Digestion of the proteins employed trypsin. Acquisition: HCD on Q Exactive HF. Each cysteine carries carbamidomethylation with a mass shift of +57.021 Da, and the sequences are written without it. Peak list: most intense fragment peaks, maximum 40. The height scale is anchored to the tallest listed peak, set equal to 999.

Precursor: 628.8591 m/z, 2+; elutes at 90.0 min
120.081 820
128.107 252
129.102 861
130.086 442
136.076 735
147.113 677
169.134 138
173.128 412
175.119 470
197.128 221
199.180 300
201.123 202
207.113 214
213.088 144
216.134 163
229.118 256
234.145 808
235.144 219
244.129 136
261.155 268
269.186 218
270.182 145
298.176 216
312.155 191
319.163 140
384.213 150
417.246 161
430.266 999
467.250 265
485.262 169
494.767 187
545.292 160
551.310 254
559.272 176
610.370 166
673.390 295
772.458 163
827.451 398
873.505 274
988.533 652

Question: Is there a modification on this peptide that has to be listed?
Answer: Reportable modification: yes; acetylation on the N-terminus.

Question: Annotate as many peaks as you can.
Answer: 128.107 a1 | 129.102 y1-H2O | 130.086 y1-NH3 | 147.113 y1 | 169.134 int PV-CO | 173.128 int TV-CO | 197.128 int PV | 201.123 int TV | 213.088 int DP | 216.134 y2-H2O | 229.118 int ID | 234.145 y2 | 244.129 int KD | 269.186 b2 | 312.155 int DPV | 384.213 b3 | 430.266 y4 | 467.250 b4-H2O | 485.262 b4 | 494.767 y9 2+ | 545.292 y5 | 551.310 y10 2+ | 673.390 y6 | 772.458 y7 | 827.451 b7 | 873.505 y8 | 988.533 y9

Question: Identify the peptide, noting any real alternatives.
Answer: (ac)-LIDTVKDPVSK
ID confidence: 90%
Not ruled out: n/a

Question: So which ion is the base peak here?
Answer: m/z 430.266 = y4; the last 4 residues (PVSK), charge 1+.

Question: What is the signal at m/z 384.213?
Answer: m/z 384.213: b3, the first 3 residues (LID), charge 1+.

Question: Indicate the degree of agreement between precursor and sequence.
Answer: m/z calculated: 628.8585. Resulting error: +1.0 ppm.

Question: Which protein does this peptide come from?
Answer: Casein kinase II subunit alpha' (CSNK2A2, P19784), residues 98 to 108.